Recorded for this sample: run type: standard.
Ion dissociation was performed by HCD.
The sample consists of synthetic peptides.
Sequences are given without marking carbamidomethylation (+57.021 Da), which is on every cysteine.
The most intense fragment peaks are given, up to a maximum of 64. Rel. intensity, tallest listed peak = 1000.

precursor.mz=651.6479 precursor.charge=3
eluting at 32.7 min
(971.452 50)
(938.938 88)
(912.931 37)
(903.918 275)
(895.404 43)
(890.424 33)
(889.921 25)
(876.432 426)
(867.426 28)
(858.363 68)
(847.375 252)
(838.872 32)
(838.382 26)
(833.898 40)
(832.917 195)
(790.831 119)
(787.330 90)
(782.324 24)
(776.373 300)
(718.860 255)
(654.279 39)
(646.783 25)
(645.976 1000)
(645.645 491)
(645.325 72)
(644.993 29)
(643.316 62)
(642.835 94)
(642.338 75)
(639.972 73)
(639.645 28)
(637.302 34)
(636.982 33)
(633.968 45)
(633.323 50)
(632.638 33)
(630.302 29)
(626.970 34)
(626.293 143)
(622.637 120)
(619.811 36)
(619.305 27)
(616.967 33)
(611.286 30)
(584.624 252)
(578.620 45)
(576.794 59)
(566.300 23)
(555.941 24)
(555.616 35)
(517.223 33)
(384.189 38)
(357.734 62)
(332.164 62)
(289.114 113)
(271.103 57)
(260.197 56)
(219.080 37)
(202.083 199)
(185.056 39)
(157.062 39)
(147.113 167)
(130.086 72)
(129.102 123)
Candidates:
1) SNSLDHFYCDRGQLLK (prob. 0.99)
Modified residues: only the fixed ones; Formula: C84H129N25O27S; Neutral mass: 1951.922 Da; Order taken from the database: Y8-D10, R11-Q13
Labelled peaks:
645.976 precursor-NH3+++
645.645 precursor-H2O+++
876.432 y14++
776.373 y12++
903.918 b15++
718.860 y11++
584.624 y14+++
847.375 b14++
202.083 b2
832.917 y13++
147.113 y1
626.293 a6
129.102 y1-H2O
622.637 y15+++
790.831 b13++
289.114 b3
130.086 y1-NH3
357.734 y6++
576.794 y9++
271.103 b3-H2O
260.197 y2
895.404 b15-NH3++
185.056 b2-NH3
654.279 b6
384.189 b4-H2O
555.616 y13+++
517.223 b5
867.426 y14-H2O++
782.324 b13-NH3++